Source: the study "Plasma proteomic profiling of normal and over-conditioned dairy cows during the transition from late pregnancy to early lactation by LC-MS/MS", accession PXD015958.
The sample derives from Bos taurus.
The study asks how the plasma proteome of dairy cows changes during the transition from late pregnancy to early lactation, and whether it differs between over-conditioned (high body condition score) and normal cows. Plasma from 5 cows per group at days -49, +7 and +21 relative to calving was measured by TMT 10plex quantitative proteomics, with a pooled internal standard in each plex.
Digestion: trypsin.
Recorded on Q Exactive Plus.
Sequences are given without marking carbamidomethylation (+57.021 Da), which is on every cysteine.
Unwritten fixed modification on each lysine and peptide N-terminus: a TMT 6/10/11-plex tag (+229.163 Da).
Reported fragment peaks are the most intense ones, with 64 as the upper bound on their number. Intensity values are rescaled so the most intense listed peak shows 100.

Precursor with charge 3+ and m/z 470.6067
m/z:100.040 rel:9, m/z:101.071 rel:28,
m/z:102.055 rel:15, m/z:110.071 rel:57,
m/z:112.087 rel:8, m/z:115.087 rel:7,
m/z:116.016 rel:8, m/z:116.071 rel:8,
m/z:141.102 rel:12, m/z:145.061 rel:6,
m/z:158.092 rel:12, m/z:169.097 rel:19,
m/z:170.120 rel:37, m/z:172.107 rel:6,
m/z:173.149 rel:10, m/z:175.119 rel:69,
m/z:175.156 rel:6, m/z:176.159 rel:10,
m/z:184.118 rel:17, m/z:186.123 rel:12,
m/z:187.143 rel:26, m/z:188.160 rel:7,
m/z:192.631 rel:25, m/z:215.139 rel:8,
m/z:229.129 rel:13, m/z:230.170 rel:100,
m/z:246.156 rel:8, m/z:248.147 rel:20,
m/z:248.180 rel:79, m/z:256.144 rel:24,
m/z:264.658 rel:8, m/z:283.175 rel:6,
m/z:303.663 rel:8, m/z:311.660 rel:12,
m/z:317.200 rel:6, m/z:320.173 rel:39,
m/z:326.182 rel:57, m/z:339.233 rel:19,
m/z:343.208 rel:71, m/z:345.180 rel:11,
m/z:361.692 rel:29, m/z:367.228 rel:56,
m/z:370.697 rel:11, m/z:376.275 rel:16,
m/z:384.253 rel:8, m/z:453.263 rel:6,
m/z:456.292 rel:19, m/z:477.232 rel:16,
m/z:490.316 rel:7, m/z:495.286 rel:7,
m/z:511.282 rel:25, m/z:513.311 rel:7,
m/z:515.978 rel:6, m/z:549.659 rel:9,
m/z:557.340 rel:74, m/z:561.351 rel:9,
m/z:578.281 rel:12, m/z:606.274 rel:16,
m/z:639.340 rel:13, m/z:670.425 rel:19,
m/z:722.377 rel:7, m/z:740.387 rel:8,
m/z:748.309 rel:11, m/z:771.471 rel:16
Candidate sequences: no reliable match
Measured neutral mass: 1408.798 Da